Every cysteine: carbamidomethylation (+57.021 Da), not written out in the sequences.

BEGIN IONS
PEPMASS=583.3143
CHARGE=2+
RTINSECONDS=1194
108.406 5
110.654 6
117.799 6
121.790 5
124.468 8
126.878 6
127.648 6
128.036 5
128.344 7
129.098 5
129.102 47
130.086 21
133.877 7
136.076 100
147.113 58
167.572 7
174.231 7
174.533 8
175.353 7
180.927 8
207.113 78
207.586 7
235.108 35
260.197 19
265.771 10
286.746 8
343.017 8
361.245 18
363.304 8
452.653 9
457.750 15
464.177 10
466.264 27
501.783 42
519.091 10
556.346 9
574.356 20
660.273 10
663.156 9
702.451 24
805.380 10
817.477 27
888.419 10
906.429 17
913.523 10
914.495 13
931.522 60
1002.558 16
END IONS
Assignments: [(147.113, "y1"), (260.197, "y2"), (361.245, "y3"), (574.356, "y5"), (702.451, "y6"), (817.477, "y7"), (931.522, "y8"), (466.264, "y8++"), (1002.558, "y9"), (501.783, "y9++"), (235.108, "b2"), (464.177, "b4"), (805.380, "b7"), (906.429, "b8"), (129.102, "y1-H2O"), (130.086, "y1-NH3"), (556.346, "y5-H2O"), (914.495, "y8-NH3"), (457.750, "y8-NH3++"), (888.419, "b8-H2O"), (207.113, "a2"), (136.076, "Imm-Y")]
Proposed peptides:
#1 YANDKNVTLK, probability 0.99
Modifications: none | Calculated monoisotopic mass: 1164.6139 Da | Precursor mass error: +0.1 ppm | Intensity explained: 78% | Precursor neutral mass: 1164.614 Da | Order taken from the database: N6-V7

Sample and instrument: Species sampled: Flavobacterium johnsoniae UW101. Digestion was done with trypsin. Spectra were acquired on Orbitrap Fusion Lumos.